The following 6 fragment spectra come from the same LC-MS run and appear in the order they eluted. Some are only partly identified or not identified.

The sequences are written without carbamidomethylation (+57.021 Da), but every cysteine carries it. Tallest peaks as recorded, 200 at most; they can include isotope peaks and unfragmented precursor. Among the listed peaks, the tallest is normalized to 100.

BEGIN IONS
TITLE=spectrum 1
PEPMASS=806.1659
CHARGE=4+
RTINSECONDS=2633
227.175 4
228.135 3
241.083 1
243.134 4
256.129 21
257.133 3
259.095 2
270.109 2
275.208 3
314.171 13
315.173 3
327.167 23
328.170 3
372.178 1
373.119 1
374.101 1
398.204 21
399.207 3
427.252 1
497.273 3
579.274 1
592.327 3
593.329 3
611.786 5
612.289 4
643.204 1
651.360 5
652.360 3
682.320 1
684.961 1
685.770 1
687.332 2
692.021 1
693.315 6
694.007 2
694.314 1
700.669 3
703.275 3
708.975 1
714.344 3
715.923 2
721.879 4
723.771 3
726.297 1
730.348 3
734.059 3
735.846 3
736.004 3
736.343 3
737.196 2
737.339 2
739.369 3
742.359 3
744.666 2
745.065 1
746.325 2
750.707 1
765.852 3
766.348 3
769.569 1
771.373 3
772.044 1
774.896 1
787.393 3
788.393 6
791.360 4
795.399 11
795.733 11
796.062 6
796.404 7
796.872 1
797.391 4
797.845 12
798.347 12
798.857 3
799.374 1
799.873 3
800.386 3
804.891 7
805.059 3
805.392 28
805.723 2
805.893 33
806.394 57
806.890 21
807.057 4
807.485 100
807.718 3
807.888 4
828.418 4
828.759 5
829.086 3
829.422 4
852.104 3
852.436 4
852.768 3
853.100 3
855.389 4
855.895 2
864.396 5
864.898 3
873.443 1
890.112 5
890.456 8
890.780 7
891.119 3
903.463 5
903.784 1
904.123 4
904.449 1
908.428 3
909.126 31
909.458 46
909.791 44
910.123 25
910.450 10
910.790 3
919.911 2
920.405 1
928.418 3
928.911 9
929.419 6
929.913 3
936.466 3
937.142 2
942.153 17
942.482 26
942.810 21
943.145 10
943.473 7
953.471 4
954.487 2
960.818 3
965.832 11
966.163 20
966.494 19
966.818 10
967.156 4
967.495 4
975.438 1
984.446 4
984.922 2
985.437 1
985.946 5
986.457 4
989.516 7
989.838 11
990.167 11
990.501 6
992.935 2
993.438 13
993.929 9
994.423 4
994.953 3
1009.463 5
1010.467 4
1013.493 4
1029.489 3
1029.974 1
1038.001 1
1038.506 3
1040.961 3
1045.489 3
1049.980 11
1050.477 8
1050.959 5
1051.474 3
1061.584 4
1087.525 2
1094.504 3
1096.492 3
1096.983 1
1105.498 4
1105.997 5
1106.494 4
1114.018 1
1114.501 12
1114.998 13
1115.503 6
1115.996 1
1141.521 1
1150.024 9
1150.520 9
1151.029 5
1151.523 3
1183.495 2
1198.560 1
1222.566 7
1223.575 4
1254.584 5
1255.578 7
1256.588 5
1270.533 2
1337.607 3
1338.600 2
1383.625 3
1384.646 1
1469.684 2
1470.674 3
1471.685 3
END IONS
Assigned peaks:
228.135: a3
256.129: b3
257.133: b3 M+1
270.109: int PDG
327.167: b4
328.170: b4 M+1
398.204: b5
399.207: b5 M+1
497.273: b6
651.360: y6
652.360: y6 M+1
730.348: b16-NH3(2+)
739.369: b9
795.399: y22(3+)
795.733: y22(3+) M+1
796.062: y22(3+) M+2
828.418: y23(3+)
828.759: y23(3+) M+1
829.086: y23(3+) M+2
829.422: y23(3+) M+3
852.104: y24(3+)
852.436: y24(3+) M+1
852.768: y24(3+) M+2
853.100: y24(3+) M+3
873.443: y16(2+)
890.112: b27(3+)
909.126: b28(3+)
909.458: b28(3+) M+1
909.791: b28(3+) M+2
910.123: b28(3+) M+3
942.153: y27(3+)
942.482: y27(3+) M+1
942.810: y27(3+) M+2
943.145: y27(3+) M+3
965.832: y28(3+)
966.163: y28(3+) M+1
966.494: y28(3+) M+2
989.516: y29(3+)
1061.584: y10
What it could be: {"[+42.0106]-AAAAAVGNAVPCGARPCGVRPDGQPKPGPQPR": 0.75}
Probable second peptide in the scan: QM[+15.9949]DPGDFINSSETR (2+, m/z 806.85): y5 579.274, y6 693.315, y8 953.471, y11 1222.566, y12 1337.607

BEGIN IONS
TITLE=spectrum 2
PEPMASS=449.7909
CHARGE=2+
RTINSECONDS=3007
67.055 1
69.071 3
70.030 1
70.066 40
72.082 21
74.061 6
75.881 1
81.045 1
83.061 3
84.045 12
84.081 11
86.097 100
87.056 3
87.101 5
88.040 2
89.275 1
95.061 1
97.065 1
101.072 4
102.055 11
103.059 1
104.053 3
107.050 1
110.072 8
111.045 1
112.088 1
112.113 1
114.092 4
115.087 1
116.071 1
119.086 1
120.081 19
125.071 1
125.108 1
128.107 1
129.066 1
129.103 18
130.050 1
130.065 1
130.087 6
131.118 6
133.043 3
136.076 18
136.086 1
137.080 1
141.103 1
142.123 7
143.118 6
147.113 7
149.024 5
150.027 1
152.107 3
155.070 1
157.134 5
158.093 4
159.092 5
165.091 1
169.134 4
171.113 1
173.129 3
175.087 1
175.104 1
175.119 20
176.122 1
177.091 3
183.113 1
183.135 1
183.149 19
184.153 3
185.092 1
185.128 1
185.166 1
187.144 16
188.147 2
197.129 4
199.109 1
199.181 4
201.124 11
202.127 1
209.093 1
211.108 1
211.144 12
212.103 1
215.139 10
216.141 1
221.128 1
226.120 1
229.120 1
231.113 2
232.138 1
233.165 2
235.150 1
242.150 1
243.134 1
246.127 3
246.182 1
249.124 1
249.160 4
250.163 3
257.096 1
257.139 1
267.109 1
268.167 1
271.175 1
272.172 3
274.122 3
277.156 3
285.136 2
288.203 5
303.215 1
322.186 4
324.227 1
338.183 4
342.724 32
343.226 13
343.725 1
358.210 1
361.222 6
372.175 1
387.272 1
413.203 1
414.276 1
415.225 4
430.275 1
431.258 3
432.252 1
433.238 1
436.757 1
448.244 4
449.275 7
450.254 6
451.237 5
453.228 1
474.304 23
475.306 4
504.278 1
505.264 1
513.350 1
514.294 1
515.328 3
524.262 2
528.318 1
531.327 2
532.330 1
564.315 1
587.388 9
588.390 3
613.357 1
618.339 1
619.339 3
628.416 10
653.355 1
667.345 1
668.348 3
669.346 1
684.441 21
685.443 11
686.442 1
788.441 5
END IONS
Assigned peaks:
70.066: imm. P
72.082: imm. V
74.061: imm. T
86.097: imm. L/I
87.101: imm. L/I M+1
112.088: imm. R-NH3
158.093: y1-NH3
171.113: int TP-CO
173.129: int LS-CO
175.119: y1
176.122: y1 M+1
183.113: int LS-H2O
183.149: int PL-CO
184.153: int PL-CO M+1
187.144: a2
188.147: a2 M+1
197.129: b2-H2O
199.109: int TP
201.124: int LS
202.127: int LS M+1
211.144: int PL
215.139: b2
216.141: b2 M+1
324.227: int PLL
342.724: y6(2+)
343.226: y6(2+) M+1
343.725: y6(2+) M+2
361.222: y3
474.304: y4
475.306: y4 M+1
587.388: y5
588.390: y5 M+1
684.441: y6
685.443: y6 M+1
686.442: y6 M+2
What it could be: {"LTPLLSVR": 0.65}

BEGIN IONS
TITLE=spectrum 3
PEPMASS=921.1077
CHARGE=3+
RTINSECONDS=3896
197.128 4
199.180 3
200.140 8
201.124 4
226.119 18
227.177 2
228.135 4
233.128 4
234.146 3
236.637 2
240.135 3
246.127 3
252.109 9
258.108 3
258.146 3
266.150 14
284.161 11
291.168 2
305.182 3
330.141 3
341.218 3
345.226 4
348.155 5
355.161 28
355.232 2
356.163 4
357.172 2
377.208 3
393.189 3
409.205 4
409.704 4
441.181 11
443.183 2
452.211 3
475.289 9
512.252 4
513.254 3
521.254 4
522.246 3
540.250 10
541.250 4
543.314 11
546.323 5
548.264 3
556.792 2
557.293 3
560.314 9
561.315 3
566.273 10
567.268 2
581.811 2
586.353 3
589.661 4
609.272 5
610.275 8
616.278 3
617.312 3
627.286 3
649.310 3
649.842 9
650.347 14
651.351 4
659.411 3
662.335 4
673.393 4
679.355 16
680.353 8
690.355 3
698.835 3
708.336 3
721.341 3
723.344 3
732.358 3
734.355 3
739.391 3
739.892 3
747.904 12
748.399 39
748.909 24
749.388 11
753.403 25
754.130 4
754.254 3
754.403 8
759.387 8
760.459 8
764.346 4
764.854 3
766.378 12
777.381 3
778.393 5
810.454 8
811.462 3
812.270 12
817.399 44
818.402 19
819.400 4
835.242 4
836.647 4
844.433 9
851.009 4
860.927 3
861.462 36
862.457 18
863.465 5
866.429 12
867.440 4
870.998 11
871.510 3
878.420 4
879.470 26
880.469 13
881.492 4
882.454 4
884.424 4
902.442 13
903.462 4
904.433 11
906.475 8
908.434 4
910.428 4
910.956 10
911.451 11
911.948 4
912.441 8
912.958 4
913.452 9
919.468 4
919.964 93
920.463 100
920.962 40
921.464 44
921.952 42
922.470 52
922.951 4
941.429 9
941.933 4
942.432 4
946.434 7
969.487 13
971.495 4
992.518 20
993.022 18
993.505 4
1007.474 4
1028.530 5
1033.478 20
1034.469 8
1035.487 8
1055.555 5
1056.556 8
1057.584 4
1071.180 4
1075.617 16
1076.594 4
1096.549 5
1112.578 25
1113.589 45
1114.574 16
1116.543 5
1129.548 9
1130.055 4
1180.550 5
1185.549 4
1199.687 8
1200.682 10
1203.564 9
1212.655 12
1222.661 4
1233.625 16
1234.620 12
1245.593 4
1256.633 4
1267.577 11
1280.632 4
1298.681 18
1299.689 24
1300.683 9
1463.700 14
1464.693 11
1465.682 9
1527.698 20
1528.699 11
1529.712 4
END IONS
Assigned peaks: none made
What it could be: no reliable match

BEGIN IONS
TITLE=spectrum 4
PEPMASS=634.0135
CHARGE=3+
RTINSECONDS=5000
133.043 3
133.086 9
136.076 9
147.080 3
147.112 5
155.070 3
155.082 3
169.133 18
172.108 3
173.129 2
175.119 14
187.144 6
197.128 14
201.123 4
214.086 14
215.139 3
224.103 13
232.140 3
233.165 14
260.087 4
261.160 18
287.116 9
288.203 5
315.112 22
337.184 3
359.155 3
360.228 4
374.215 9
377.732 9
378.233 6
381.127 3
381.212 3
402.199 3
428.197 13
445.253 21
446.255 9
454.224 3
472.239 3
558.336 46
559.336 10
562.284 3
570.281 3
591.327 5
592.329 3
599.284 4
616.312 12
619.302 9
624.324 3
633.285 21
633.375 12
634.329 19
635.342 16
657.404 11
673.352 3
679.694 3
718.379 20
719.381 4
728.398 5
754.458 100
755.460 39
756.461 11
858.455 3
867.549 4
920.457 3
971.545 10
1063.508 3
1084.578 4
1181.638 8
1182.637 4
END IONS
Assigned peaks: none made
What it could be: no confident match

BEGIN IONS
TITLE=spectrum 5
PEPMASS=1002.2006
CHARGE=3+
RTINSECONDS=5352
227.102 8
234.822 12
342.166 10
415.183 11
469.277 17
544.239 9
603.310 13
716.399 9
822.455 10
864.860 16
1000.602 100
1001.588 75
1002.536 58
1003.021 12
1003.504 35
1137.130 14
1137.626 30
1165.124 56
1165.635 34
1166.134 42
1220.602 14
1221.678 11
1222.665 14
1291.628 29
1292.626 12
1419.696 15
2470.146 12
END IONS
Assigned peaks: none made
What it could be: unassigned

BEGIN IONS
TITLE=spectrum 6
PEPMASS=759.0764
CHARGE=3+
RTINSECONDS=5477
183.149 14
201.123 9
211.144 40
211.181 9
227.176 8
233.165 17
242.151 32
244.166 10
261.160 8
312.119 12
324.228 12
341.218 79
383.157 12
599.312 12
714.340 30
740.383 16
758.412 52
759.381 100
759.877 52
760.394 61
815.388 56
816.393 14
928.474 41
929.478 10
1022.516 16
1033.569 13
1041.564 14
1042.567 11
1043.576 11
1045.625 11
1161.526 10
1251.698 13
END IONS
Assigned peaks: none made
What it could be: unknown

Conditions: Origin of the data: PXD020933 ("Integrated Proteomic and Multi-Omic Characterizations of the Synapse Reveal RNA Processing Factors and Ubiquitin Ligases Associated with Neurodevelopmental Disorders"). The study's record names Homo sapiens and Mus musculus. Sample conditions: strain: hiPSC-derived induced neurons; material: induced neurons; time: 3 weeks; extract: postsynaptic density fraction. The protease used was trypsin. Fragment spectra were generated by HCD and measured on Q Exactive.